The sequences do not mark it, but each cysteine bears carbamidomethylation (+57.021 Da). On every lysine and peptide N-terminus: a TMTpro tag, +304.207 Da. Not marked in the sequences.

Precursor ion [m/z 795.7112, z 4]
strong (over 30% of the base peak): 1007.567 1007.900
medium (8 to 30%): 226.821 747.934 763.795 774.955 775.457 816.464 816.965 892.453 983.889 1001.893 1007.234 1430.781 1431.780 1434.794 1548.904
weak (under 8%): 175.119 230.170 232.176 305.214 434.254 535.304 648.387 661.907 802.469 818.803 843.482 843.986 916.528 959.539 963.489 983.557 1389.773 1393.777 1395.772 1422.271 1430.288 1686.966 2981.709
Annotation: 175.119 -> y1 +R, 661.907 -> y8 2+, 1548.904 -> y10 +PE, 774.955 -> y10 2+, 843.482 -> y11 2+ +H, 434.254 -> b1 +E, 535.304 -> b2 +T, 648.387 -> b3 +L, 892.453 -> b5 +ED, 963.489 -> b6 +A, 747.934 -> b8 2+ +VK, 816.464 -> b9 2+ +H, 305.214 -> cleaved tag, 775.457 -> y10 2+ isotope, 816.965 -> b9 2+ isotope, 843.986 -> y11 2+ isotope
Assignment: ETLEDAVKHPEKYPQLTIR
Certainty: 0.99
Mods: only the fixed ones | Elemental formula: C125[13C]21H238N30[15N]6O41 | Calculated monoisotopic mass: 3178.8172 Da | Share of listed intensity explained: 32% | Backbone bonds with an ion: 9 of 18 | Order taken from the database: E4-D5, V7-K8, P10-E11, K12-I18

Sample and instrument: The peptides come from proteins digested with trypsin. Analysis was carried out on Orbitrap Fusion Lumos.